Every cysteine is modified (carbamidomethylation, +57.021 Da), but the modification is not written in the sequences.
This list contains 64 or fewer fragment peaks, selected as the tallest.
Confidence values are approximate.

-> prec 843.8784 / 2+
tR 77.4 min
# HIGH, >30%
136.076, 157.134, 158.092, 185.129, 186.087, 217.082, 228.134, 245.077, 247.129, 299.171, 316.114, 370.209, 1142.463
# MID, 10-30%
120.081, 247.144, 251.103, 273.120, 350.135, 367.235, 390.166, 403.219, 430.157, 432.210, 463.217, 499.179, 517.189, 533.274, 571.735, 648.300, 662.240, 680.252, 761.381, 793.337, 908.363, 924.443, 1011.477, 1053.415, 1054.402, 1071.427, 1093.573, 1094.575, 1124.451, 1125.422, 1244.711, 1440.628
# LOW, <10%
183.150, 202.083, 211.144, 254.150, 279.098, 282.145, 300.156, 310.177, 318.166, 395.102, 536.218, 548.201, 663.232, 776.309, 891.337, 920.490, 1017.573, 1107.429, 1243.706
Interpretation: DEANSYLDYAINALS[Formyl], probability 90%
Mods: formylation on S15; Molecular formula: C73H107N17O29; Matched intensity: 77%; Backbone bonds with an ion: 12 of 14; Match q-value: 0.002; Source protein: C-phycocyanin alpha subunit (cpcA, Q54715); Position in protein: 148-162; Taxon: Synechocystis sp.; Neutral mass: 1685.742 Da
Interpreted peaks: imm Y = 136.076, int. AI-CO = 157.134, int. AN-CO = 158.092, int. AI = 185.129, int. AN = 186.087, int. NS = 202.083, a2 = 217.082, int. IN = 228.134, b2 = 245.077, y2 = 247.129, int. SY = 251.103, int. ANS = 273.120, int. DY = 279.098, int. AIN = 299.171, y3-H2O = 300.156, b3 = 316.114, y3 = 318.166, int. DYA = 350.135, int. AINA = 370.209, b4 = 430.157, y4 = 432.210, int. LDYA = 463.217, b5-H2O = 499.179, b5 = 517.189, b6-H2O = 662.240, b6-NH3 = 663.232, b6 = 680.252, y7-H2O = 761.381, b7-NH3 = 776.309, b7 = 793.337, b8-NH3 = 891.337, b8 = 908.363, b9-H2O = 1053.415, b9-NH3 = 1054.402, b9 = 1071.427, b10-H2O = 1124.451, b10 = 1142.463, b13 = 1440.628

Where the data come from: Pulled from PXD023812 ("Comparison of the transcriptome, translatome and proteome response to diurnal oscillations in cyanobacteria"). Organism: Synechocystis sp. PCC 6803 substr. GT-I. Bead-beating lysis in 8 M urea/TEAB, DTT/CAA reduction-alkylation, Lys-C then trypsin digestion, C18 Sep-Pak cleanup; nanoLC on 50 cm C18 column, 90 min gradient, Q Exactive HF data-dependent Top 8 acquisition. Recorded for this sample: strain: PCC 6803 substrain GT-I; material: cells; medium: BG-11; setting: turbidostat photobioreactor, artificial day-night light regime, 7% CO2. Proteolysis: trypsin. The peptide ions were fragmented by HCD; the mass spectrometer was Q Exactive HF.